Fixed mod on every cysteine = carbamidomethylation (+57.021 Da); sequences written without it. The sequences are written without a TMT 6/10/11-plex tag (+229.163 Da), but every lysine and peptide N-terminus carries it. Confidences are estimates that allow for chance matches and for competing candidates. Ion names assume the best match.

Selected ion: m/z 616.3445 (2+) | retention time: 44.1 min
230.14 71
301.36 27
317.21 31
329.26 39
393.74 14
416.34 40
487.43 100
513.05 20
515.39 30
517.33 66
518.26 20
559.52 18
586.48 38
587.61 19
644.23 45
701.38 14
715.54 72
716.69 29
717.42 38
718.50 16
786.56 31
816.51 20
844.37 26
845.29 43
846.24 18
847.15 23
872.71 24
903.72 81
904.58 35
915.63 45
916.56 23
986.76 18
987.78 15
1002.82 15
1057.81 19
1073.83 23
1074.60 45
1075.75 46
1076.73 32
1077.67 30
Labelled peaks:
317.21 y(3)+ +AAR
517.33 y(5)+ +AE
717.42 y(7)+ +AE
816.51 y(8)+ +V
329.26 b(1)+ +V
416.34 b(2)+ +S
515.39 b(3)+ +V
586.48 b(4)+ +A
715.54 b(5)+ +E
786.56 b(6)+ +A
915.63 b(7)+ +E
301.36 a(1)+
487.43 a(3)+
518.26 y(5)+ isotope
587.61 b(4)+ isotope
716.69 b(5)+ isotope
718.50 y(7)+ isotope
916.56 b(7)+ isotope
Best match: VSVAEAEAAR
Confidence: firm, 99%
Modifications: only the fixed ones; Molecular formula: C49[13C]4H91N14[15N]O18; Intensity explained: 50%; Backbone bonds with an ion: 7 of 9; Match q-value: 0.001; Precursor neutral mass: 1230.674 Da; Order not shown by the fragments: A8-R10

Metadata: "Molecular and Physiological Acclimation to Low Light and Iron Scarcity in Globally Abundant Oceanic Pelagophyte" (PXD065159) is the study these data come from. The sample was prepared from Pelagomonas calceolata. The study examines how the marine pelagophyte Pelagomonas calceolata acclimates to combined iron and light limitation. Cultures grown at high or low light and iron replete, deplete, or iron-resupplied were sampled at day and night for TMT-labelled proteomics, pooled into five TMT 10-plex sets with internal reference channels and fractionated by high-pH chromatography. The sample: strain: CCMP1756; material: cells; medium: Aquil synthetic seawater; mixed conditions: iron replete, deplete and resupply at high and low light, day and night, plus pooled reference; fraction: 10. Protein cleavage by trypsin. MS/MS on LTQ Orbitrap Velos, fragmentation by CID. MS2 resolution: low (0.5 m/z tolerance).